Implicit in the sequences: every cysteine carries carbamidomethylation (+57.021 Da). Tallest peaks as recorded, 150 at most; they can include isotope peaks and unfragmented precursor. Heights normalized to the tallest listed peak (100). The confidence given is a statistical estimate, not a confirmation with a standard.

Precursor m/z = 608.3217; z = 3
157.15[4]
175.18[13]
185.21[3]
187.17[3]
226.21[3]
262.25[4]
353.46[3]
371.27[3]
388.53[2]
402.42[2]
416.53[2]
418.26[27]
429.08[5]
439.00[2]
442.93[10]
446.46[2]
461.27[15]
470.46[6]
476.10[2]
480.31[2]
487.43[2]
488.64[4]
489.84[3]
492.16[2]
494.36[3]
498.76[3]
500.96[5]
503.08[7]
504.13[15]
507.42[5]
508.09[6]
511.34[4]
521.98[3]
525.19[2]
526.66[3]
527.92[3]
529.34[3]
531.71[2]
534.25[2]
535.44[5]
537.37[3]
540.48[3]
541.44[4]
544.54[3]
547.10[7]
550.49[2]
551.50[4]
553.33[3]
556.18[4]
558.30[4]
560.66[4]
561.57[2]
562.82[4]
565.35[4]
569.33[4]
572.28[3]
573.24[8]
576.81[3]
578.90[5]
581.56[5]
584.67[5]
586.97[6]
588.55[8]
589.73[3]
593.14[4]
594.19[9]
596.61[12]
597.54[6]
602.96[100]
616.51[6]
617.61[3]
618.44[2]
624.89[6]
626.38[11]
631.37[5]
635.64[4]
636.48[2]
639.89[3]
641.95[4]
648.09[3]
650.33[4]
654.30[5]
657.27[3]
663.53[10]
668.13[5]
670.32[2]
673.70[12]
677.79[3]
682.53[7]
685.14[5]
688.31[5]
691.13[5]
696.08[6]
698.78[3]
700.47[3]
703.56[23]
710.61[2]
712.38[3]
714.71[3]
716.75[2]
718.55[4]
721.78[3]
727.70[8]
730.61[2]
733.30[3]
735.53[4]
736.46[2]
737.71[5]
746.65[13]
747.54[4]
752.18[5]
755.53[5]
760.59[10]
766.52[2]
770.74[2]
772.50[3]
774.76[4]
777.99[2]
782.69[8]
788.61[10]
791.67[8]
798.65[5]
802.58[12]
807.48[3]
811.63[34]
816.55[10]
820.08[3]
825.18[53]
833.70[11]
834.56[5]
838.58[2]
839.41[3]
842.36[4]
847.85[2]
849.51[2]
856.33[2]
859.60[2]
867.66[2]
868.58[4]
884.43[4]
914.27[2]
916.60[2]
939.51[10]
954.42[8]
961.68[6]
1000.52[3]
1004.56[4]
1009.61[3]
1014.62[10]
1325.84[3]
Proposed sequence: ALEEERRHVSAQLER
Estimated probability: 99%
Modified residues: none | Chemical formula: C75H127N27O26 | Theoretical neutral mass: 1821.9446 Da | Precursor error: -0.7 ppm | Intensity explained: 24% | Cleavages seen: 8 of 14 | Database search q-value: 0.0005 | Protein match: Catenin delta-1 isoform X1 (CTNND1, A0A6J0TII9) | Location: 29-43 | Taxon: Pogona vitticeps | Observed mass: 1821.943 Da
Ions assigned:
175.18: y1
185.21: b2
418.26: y10(3+)
442.93: b7(2+)
461.27: y11(3+) or y8-H2O(2+)
504.13: y12(3+)
572.28: b5
626.38: y10(2+)
703.56: y6
746.65: y12-H2O(2+)
760.59: b13(2+)
802.58: y7
825.18: b14(2+)
884.43: b7
939.51: y8

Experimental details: Sample origin: Pogona vitticeps. Cleaved with trypsin. The mass spectrometer was Orbitrap Fusion Lumos. Fragment masses are of low resolution, good to about 0.5 m/z.